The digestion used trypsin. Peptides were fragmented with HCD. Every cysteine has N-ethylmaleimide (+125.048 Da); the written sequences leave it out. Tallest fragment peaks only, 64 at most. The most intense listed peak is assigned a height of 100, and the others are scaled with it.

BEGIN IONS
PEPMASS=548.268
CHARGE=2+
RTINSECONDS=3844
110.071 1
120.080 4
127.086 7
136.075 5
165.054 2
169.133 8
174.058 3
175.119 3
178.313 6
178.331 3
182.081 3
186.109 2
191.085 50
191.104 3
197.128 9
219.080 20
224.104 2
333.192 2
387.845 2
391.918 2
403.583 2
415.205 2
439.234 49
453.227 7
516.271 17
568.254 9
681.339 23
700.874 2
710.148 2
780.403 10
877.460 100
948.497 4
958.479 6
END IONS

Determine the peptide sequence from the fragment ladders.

With a charge of 2+, the precursor at m/z 548.268 amounts to 1094.521 Da as a neutral molecule.

y ions read from the C-terminal end; the starting point is water plus a proton (19.018):
y1 175.119: +156.101 = R
y3 453.227: +278.108 = a gap that may be D + Y, or F + M (this step gives no order)
y4 568.254: +115.027 = D
y5 681.339: +113.085 = L/I
y6 780.403: +99.064 = V
y7 877.460: +97.057 = P
y8 948.497: +71.037 = A
Subtract the last y ion from the whole peptide (MH+): 147.03 = M(+15.99)

b ladder as read from the N-terminus, with a proton (1.007) as the base:
b2 219.080: +218.073 = a gap that may be A + M(+15.99), or M + S (this step gives no order)
b4 415.205: +196.125 = a gap that may be P + V (this step gives no order)

Combined: M[Oxidation]APVLD[278.108]R. These steps give only the mass of each gap. Any L could be I.

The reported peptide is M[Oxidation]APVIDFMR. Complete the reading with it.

The gap of 278.108 is FM, calculated 278.109.
The whole peptide comes to 1094.525 Da, against 1094.521 measured.

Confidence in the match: confident, 99%
Interpreted peaks: 175.119 (y(1)), 453.227 (y(3)), 568.254 (y(4)), 681.339 (y(5)), 780.403 (y(6)), 877.460 (y(7)), 439.234 (y(7)++), 948.497 (y(8)), 219.080 (b(2)), 415.205 (b(4)), 191.085 (a(2)), 516.271 (precursor-CH4SO++), 169.133 (internal PV-CO), 197.128 (internal PV), 120.080 (F immonium)